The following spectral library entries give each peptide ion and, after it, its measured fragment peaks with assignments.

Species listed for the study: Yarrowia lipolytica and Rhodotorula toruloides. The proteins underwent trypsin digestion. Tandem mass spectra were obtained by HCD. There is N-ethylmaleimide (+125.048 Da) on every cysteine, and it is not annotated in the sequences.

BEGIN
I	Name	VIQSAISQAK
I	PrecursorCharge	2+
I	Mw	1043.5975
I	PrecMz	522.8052
[129.101]=1 y1-H2O
[147.111]=3 y1
[185.163]=84 a2
[185.183]=1
[185.193]=1
[197.127]=1
[198.086]=2 internal QS-H2O
[213.158]=30 b2
[214.154]=4 internal IQ-CO
[216.097]=5 internal QS
[218.149]=4 y2
[225.122]=1
[242.149]=9 internal IQ
[269.123]=2 internal QSA-H2O
[270.143]=1
[287.134]=3 internal QSA
[309.183]=1 y6++
[311.171]=1
[328.197]=2 y3-H2O
[329.181]=3 y3-NH3
[341.217]=12 b3
[346.207]=5 y3
[353.217]=2
[355.196]=8
[357.175]=1
[368.191]=1
[382.207]=2
[383.191]=4
[398.718]=3
[399.210]=2
[400.218]=3 internal IQSA
[401.676]=4
[407.723]=59 y8-H2O++
[408.218]=4 y8-NH3++
[410.238]=2 b4-H2O
[416.213]=1 y4-NH3
[416.728]=16 y8++
[428.249]=2 b4
[433.239]=37 y4
[455.753]=1
[464.264]=3 y9-H2O++
[464.758]=1 y9-NH3++
[470.223]=1
[473.270]=8 y9++
[481.274]=3 b5-H2O
[499.286]=2 b5
[513.247]=1
[513.799]=2 prec-H2O++
[546.323]=23 y5
[558.285]=1
[617.360]=20 y6
[668.335]=1
[669.318]=2
[686.370]=3
[704.392]=78 y7
[738.348]=2
[797.414]=3
[802.345]=5
[814.439]=13 y8-H2O
[815.424]=36 y8-NH3
[832.450]=100 y8
[945.533]=7 y9
END
Confidence in the match: high, 99%